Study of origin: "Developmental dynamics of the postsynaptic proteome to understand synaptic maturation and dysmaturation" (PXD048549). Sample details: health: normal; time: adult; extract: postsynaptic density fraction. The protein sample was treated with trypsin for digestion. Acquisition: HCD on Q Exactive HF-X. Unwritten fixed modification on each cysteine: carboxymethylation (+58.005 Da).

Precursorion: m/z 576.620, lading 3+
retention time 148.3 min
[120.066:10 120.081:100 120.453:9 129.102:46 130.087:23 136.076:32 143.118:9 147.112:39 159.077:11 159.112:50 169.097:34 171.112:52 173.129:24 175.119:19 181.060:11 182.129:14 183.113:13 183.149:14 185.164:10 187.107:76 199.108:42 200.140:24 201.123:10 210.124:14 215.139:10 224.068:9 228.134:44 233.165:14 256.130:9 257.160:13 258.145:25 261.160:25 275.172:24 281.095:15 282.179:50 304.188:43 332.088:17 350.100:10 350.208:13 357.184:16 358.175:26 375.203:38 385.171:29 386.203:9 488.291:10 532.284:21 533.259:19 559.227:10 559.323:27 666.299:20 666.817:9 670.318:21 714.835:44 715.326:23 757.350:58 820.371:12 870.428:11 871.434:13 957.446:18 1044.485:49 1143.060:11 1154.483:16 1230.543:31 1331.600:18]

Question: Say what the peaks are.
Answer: {"147.112": "y1", "275.172": "y2", "533.259": "y4", "670.318": "y5", "757.350": "y6", "870.428": "y7", "957.446": "y8", "1044.485": "y9", "1230.543": "y11", "1331.600": "y12", "666.299": "y12 2+", "714.835": "y13 2+", "187.107": "b2", "129.102": "y1-H2O", "130.087": "y1-NH3", "257.160": "y2-H2O", "258.145": "y2-NH3", "386.203": "y3-H2O", "169.097": "b2-H2O", "282.179": "b3-H2O", "159.112": "a2", "256.130": "internal PTG", "385.171": "internal PTGE"}

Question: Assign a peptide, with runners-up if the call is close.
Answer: VSLPTGESSISHEEQK
Certainty: high

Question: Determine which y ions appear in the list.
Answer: y1, y2, y4, y5, y6, y7, y8, y9, y11, y12 and y13.

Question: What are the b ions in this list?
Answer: b2.

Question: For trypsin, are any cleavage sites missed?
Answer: Missed cleavages: none.